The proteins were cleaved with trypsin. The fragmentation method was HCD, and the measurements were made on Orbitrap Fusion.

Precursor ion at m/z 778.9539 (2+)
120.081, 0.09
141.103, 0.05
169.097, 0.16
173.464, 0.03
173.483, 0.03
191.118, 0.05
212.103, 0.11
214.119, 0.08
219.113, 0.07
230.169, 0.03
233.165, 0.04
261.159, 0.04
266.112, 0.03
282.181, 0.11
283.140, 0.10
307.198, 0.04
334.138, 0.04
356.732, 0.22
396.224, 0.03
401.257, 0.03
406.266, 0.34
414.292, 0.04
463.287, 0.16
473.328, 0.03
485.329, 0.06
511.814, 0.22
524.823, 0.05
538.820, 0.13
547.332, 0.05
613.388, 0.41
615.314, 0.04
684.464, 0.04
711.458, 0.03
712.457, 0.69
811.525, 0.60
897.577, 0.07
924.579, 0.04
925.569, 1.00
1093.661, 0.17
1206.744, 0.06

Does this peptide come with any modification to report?
Yes. On the peptide: a TMT 6/10/11-plex tag on the N-terminus.

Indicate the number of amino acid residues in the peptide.
Number of residues: 13.

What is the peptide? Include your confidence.
[TMT6plex]-LAAQVVNPALFAN
Certainty: firm

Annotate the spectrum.
925.569 [b7]; 712.457 [b5]; 811.525 [b6]; 613.388 [b4]; 1093.661 [b9]; 169.097 [internal-PA]; 282.181 [internal-PAL]; 212.103 [internal-NP]; 283.140 [internal-NPA]; 120.081 [immonium F]; 214.119 [internal-VN]; 219.113 [internal-FA]; 897.577 [a7]; 1206.744 [b10]; 485.329 [b3]; 191.118 [internal-FA-CO]; 141.103 [internal-PA-CO]; 233.165 [internal-LF-CO]; 334.138 [y3-NH3]; 261.159 [internal-LF]; 684.464 [a5]; 615.314 [y6-NH3]; 414.292 [b2]; 396.224 [internal-NPAL]; 230.169 [cleaved tag]